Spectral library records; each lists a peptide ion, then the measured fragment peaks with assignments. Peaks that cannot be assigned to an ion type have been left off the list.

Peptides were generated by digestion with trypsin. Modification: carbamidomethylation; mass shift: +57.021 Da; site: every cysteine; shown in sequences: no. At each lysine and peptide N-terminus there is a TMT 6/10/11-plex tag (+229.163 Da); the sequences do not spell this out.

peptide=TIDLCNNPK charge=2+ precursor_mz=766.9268
230.1697 100 whole tag
303.2200 14 a1
331.2147 17 b1
444.2992 23 b2
473.3265 75 y2
559.3267 96 b3
570.3388 9 y3-NH3
587.3642 18 y3
672.4052 21 b4
701.4114 27 y4
757.9246 32 prec-H2O²⁺
758.4172 99 prec-NH3²⁺
832.4404 33 b5
861.4397 32 y5
918.4873 10 a6
946.4918 9 b6
974.5279 49 y6
1060.5294 31 b7
1089.5565 17 y7
ID confidence: 99%

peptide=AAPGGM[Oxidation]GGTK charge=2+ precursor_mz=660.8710
230.1695 12 whole tag
273.2122 4 a1
301.2065 6 b1
344.2466 3 a2
372.2427 12 b2
376.2725 2 y1
475.2503 1 y8²⁺
526.3132 2 b4
534.3422 3 y3
591.3635 6 y4
628.8691 100 prec-CH4SO²⁺
651.8656 5 prec-H2O²⁺
731.4205 3 y6-CH4SO
788.4434 3 y7-CH4SO
852.4482 2 y7
881.4628 1 b9-CH4SO
885.4971 10 y8-CH4SO
949.4912 7 y8
956.5306 3 y9-CH4SO
1020.5272 3 y9
ID confidence: 99%

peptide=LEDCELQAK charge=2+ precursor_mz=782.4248
133.0415 5 immonium C(cam)
230.1688 100 whole tag
315.2569 8 a1
343.2519 8 b1
376.2726 5 y1
444.2974 3 a2
447.3112 12 y2
472.2956 14 b2
489.2640 2 y6²⁺
558.3398 2 y3-NH3
575.3660 13 y3
587.3210 43 b3
688.4530 18 y4
719.3579 2 a4
747.3497 9 b4
773.4121 7 prec-H2O²⁺
773.9149 29 prec-NH3²⁺
817.4983 5 y5
876.3983 15 b5
977.5288 15 y6
989.4833 15 b6
1092.5554 7 y7
1117.5337 6 b7
1188.5668 4 b8
1221.5931 3 y8
ID confidence: 99%